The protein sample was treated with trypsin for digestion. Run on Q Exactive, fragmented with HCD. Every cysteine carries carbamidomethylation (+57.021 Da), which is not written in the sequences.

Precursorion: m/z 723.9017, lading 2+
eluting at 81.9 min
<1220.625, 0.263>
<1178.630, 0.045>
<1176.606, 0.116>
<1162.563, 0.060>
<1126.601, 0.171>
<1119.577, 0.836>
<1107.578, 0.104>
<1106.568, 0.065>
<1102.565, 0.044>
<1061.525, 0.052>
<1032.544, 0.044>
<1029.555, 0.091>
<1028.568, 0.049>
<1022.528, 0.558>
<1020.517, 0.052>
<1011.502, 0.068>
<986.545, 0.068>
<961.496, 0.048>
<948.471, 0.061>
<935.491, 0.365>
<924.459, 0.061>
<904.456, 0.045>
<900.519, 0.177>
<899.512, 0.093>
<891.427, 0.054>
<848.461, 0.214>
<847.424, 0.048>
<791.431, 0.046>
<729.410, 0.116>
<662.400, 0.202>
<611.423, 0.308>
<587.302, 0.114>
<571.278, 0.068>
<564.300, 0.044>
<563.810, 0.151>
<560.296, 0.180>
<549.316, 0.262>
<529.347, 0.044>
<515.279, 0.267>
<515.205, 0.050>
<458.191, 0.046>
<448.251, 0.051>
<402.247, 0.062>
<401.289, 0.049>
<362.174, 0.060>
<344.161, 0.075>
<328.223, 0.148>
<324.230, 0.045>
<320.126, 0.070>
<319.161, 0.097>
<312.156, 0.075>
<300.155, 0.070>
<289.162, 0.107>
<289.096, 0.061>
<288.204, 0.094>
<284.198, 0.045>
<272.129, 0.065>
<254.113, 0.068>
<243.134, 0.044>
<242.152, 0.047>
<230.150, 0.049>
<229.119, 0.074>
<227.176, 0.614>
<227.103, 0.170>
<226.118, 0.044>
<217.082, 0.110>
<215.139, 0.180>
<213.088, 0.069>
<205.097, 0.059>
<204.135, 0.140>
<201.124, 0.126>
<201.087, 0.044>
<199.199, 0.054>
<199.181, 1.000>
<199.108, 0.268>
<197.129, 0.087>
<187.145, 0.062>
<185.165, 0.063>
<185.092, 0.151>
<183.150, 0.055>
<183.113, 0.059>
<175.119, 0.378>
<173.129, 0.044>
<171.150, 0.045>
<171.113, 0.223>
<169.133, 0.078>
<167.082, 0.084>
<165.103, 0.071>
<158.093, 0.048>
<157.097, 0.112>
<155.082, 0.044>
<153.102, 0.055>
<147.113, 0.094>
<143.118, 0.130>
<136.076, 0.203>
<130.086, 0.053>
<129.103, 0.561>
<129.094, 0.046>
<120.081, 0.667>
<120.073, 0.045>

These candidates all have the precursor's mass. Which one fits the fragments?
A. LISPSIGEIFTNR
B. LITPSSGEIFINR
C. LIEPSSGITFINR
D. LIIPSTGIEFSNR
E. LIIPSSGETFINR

B

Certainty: confident, 99%
Annotation:
120.081  imm F
157.097  int(PS-CO)
158.093  y(1)-NH3
167.082  int(PS-H2O)
171.113  int(TP-CO)
175.119  y(1)
185.092  int(PS)
187.145  int(IT-CO)
197.129  int(IT-H2O)
199.108  int(TP)
199.181  a(2)
215.139  int(IT)
227.176  b(2)
243.134  int(EI)
289.162  y(2)
300.155  int(GEI)
328.223  b(3)
402.247  y(3)
458.191  int(PSSGE)
549.316  y(4)
560.296  y(10)++
662.400  y(5)
791.431  y(6)
848.461  y(7)
935.491  y(8)
1022.528  y(9)
1102.565  y(10)-NH3
1119.577  y(10)
1220.625  y(11)
Another precursor seems to contribute: KSEELPYTISEFTKPVDGK, charge 3, m/z 723.38; its peaks: y(1) 147.113, y(2) 204.135, y(3) 319.161, y(5) 515.279, b(5) 587.302, b(7) 847.424, b(8) 948.471